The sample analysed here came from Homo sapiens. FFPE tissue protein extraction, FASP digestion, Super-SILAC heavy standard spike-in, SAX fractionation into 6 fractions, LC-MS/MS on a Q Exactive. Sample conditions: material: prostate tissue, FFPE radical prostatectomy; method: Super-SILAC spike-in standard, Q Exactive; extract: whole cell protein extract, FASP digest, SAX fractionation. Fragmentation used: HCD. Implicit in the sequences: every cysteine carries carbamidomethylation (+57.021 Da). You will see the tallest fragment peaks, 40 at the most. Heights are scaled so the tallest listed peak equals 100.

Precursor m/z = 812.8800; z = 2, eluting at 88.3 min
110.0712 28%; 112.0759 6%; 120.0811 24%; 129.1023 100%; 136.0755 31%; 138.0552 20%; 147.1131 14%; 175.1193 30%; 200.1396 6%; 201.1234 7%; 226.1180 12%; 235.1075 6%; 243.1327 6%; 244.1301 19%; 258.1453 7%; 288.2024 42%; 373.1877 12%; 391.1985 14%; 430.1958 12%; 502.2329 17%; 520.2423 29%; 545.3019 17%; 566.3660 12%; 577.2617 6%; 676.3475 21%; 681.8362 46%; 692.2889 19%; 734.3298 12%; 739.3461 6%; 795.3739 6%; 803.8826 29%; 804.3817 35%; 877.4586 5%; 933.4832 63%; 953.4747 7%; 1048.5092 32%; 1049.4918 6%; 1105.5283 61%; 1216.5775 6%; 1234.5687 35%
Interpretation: FDKEGN[Deamidated]GTVMGAEIR
Chance of being right: 65%
Not ruled out: FDKEGN[Deamidated]GTVMGAELR (confidence 25%)
Neutral mass: 1623.745 Da
Explained peaks (first sequence): imm F = 120.08 | y1 = 175.12 | int(TV) = 201.12 | a2 = 235.11 | int(EI) = 243.13 | int(DK) = 244.13 | int(KE) = 258.15 | y2 = 288.20 | b3-H2O = 373.19 | b3 = 391.20 | int(DKEG) = 430.20 | b4-H2O = 502.23 | b4 = 520.24 | y5 = 545.30 | b5 = 577.26 | y6 = 676.35 | y13 2+ = 681.84 | b6 = 692.29 | y14 2+ = 739.35 | precursor-H2O 2+ = 803.88 | precursor-NH3 2+ = 804.38 | y9 = 933.48 | y10 = 1048.51 | y11 = 1105.53 | y12-H2O = 1216.58 | y12 = 1234.57